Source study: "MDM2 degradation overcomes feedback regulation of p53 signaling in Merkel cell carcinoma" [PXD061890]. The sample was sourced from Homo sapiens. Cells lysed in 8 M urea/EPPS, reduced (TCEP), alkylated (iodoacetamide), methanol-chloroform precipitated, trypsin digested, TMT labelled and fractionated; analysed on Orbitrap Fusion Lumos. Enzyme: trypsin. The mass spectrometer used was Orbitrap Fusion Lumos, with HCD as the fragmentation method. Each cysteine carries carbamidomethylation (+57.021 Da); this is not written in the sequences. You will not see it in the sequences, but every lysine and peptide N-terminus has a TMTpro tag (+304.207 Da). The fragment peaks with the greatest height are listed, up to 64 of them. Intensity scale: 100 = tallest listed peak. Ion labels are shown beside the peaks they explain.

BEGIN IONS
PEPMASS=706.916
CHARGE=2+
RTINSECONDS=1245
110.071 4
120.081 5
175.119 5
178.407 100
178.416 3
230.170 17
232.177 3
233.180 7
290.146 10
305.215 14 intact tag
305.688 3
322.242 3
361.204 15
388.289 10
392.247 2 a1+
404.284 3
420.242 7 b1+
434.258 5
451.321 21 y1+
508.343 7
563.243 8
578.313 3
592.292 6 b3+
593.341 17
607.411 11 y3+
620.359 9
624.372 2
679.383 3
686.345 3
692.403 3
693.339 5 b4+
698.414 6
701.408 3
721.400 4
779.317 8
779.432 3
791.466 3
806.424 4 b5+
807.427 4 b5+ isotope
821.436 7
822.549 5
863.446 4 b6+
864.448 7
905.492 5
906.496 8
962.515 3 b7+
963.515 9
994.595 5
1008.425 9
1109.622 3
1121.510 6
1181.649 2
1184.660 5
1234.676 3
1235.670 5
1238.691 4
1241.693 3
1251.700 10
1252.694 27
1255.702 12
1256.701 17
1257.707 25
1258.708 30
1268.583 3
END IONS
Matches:
- DGDTIGVK (confidence 90%)
Elemental formula: C49[13C]14H107N11[15N]4O20 | Monoisotopic mass: 1411.8168 Da | Share of listed intensity explained: 14% | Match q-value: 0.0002 | Source protein: Ubiquitin carboxyl-terminal hydrolase 40 (USP40, Q9NVE5) | Residues: 1160-1167 | Stretches of unproven order: G2-D3